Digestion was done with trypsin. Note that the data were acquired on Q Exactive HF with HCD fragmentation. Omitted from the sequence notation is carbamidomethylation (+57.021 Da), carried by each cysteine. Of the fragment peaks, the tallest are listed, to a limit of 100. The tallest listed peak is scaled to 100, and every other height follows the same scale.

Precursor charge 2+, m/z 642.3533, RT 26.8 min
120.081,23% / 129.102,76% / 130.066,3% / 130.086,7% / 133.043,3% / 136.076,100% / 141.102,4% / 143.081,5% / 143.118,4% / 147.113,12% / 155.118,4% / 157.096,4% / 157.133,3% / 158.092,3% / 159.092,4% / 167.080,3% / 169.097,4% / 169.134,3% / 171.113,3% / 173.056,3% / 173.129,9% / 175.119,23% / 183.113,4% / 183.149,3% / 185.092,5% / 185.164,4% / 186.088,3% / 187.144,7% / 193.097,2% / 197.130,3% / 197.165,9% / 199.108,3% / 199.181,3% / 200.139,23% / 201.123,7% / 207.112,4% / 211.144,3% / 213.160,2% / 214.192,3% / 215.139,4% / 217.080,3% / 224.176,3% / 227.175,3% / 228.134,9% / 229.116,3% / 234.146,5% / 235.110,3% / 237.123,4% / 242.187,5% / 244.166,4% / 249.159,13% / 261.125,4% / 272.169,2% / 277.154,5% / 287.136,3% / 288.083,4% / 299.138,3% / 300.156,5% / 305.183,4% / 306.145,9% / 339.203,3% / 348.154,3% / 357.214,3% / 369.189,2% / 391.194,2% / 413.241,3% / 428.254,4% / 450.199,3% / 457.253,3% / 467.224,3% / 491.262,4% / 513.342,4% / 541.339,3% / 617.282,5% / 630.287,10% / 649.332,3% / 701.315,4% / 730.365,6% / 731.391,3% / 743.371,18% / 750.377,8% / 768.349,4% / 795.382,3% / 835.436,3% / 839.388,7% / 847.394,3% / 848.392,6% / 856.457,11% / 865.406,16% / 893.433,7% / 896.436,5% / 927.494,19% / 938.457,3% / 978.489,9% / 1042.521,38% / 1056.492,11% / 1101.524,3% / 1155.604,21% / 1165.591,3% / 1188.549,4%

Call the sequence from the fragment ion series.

In neutral form, the 2+ precursor at m/z 642.3533 has a mass of 1282.692 Da.

Starting from water plus a proton (19.018), the y series reads from the C-terminus:
y1 175.119: +156.101 = R
y3 467.224: +292.105 = a gap that may be E + Y (this step gives no order)
y4 630.287: +163.063 = Y
y5 743.371: +113.084 = L/I
y6 856.457: +113.086 = L/I
y7 927.494: +71.037 = A
y8 1042.521: +115.027 = D
y9 1155.604: +113.083 = L/I
Remainder from the last y ion to MH+: 128.10 = K

b ladder, read from the N-terminal end, beginning with a proton (1.007):
b2 242.187: +241.180 = a gap that may be K + L/I (this step gives no order)
b3 357.214: +115.027 = D
b4 428.254: +71.040 = A
b5 541.339: +113.085 = L/I

From these steps alone: KLDALLY{292.105}R. Leu and Ile weigh the same, so both are written L.

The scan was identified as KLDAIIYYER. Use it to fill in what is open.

- YE: calculated 292.106, observed 292.105
Total: 1282.692 Da calculated, 1282.692 Da from the precursor.

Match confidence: 99%
Matched peaks: 136.08 Y immonium, 158.09 y1-NH3+, 175.12 y1+, 214.19 a2+, 224.18 b2-H2O+, 242.19 b2+, 287.14 y2-NH3+, 300.16 int LDA, 339.20 b3-H2O+, 357.21 b3+, 413.24 int LDAI, 428.25 b4+, 450.20 y3-NH3+, 467.22 y3+, 513.34 a5+, 541.34 b5+, 630.29 y4+, 743.37 y5+, 856.46 y6+, 927.49 y7+, 1042.52 y8+, 1155.60 y9+